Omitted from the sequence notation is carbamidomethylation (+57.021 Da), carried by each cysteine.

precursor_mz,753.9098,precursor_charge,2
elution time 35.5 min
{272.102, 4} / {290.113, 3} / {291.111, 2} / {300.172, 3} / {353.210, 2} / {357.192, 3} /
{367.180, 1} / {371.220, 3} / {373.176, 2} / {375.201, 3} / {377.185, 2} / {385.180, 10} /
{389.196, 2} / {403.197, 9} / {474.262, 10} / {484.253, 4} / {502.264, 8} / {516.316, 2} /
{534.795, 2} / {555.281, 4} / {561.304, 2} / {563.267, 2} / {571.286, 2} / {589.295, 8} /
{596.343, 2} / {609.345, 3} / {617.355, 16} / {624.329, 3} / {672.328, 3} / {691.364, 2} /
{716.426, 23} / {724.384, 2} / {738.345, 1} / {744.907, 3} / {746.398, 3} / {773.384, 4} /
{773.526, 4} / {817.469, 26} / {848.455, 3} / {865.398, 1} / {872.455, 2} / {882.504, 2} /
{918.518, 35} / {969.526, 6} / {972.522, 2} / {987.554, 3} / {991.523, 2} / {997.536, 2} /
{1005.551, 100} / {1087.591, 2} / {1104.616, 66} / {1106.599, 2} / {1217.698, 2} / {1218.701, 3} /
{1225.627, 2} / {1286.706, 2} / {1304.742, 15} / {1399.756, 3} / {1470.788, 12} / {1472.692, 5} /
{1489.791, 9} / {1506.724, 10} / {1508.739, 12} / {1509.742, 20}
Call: AMSIVSTTVTELVR
Chance of being right: 0.99
Modifications: none
Formula: C64H115N17O22S
Monoisotopic mass: 1505.8123 Da
Precursor error: -4.8 ppm
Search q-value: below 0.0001
From protein: Uncharacterized protein (PDIGIT_LOCUS14485, A0A9W4UT07)
Measured neutral mass: 1505.805 Da
Order not fixed by the main ion series: A1-M2, T10-R14
Ion assignments:
{272.102, 4} (b3-H2O) / {290.113, 3} (b3) / {291.111, 2} (n/a) / {300.172, 3} (n/a) / {353.210, 2} (n/a) / {357.192, 3} (n/a) /
{367.180, 1} (n/a) / {371.220, 3} (n/a) / {373.176, 2} (n/a) / {375.201, 3} (a4) / {377.185, 2} (n/a) / {385.180, 10} (n/a) /
{389.196, 2} (n/a) / {403.197, 9} (b4) / {474.262, 10} (n/a) / {484.253, 4} (b5-H2O) / {502.264, 8} (b5) / {516.316, 2} (n/a) /
{534.795, 2} (n/a) / {555.281, 4} (n/a) / {561.304, 2} (a6) / {563.267, 2} (n/a) / {571.286, 2} (b6-H2O) / {589.295, 8} (b6) /
{596.343, 2} (n/a) / {609.345, 3} (n/a) / {617.355, 16} (y5) / {624.329, 3} (n/a) / {672.328, 3} (b7-H2O) / {691.364, 2} (n/a) /
{716.426, 23} (y6) / {724.384, 2} (n/a) / {738.345, 1} (n/a) / {744.907, 3} (prec-H2O++) / {746.398, 3} (n/a) / {773.384, 4} (b8-H2O) /
{773.526, 4} (n/a) / {817.469, 26} (y7) / {848.455, 3} (n/a) / {865.398, 1} (n/a) / {872.455, 2} (b9-H2O) / {882.504, 2} (n/a) /
{918.518, 35} (y8) / {969.526, 6} (n/a) / {972.522, 2} (n/a) / {987.554, 3} (n/a) / {991.523, 2} (n/a) / {997.536, 2} (n/a) /
{1005.551, 100} (y9) / {1087.591, 2} (y10-NH3) / {1104.616, 66} (y10) / {1106.599, 2} (n/a) / {1217.698, 2} (y11) / {1218.701, 3} (y11 isotope) /
{1225.627, 2} (n/a) / {1286.706, 2} (n/a) / {1304.742, 15} (y12) / {1399.756, 3} (n/a) / {1470.788, 12} (n/a) / {1472.692, 5} (n/a) /
{1489.791, 9} (n/a) / {1506.724, 10} (n/a) / {1508.739, 12} (n/a) / {1509.742, 20} (n/a)

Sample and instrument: Species of origin: Periconia digitata. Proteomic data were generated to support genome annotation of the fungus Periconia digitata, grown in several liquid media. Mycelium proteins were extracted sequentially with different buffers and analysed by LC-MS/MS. The sample: strain: Y3 (CNCM I-4278); material: mycelium. Digestion protease: trypsin. The mass spectrometer was timsTOF Pro.